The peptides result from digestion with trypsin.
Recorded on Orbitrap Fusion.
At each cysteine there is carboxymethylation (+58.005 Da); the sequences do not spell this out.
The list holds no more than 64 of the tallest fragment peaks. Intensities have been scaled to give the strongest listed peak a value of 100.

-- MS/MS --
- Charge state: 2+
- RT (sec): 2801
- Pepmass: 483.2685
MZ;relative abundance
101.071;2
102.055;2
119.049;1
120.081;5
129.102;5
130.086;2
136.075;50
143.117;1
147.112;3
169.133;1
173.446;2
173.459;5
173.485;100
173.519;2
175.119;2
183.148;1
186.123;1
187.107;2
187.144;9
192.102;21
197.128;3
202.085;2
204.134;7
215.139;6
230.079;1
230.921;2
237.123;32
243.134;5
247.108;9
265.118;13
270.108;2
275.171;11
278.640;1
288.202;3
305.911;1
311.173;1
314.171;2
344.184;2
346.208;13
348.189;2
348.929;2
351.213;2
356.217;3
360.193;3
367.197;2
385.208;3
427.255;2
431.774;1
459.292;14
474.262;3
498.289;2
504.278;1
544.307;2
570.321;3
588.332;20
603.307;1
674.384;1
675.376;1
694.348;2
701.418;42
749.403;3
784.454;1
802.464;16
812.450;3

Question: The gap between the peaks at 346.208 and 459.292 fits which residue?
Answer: Between the peaks lies a gap of 113.084, matching leucine or isoleucine (L/I), for which the residue mass is 113.084.

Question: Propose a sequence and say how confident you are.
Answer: YTLEIAAGK [0.99]

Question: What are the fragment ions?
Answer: 102.055 (imm E), 129.102 (y1-18), 130.086 (y1-17), 136.075 (imm Y), 147.112 (y1), 186.123 (y2-18), 187.107 (y2-17), 187.144 (internal TL-28), 197.128 (internal TL-18), 204.134 (y2), 215.139 (internal TL), 237.123 (a2), 243.134 (internal LE), 247.108 (b2-18), 265.118 (b2), 275.171 (y3), 314.171 (internal EIA), 346.208 (y4), 351.213 (y7^2+), 356.217 (internal LEI), 360.193 (b3-18), 385.208 (internal EIAA), 427.255 (internal LEIA), 459.292 (y5), 474.262 (p-18^2+), 570.321 (y6-18), 588.332 (y6), 701.418 (y7), 784.454 (y8-18), 802.464 (y8)

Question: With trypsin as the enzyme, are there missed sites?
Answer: Missed sites: 0.

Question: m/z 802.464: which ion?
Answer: The signal at m/z 802.464 corresponds to y8, namely the last 8 residues (TLEIAAGK), charge 1+.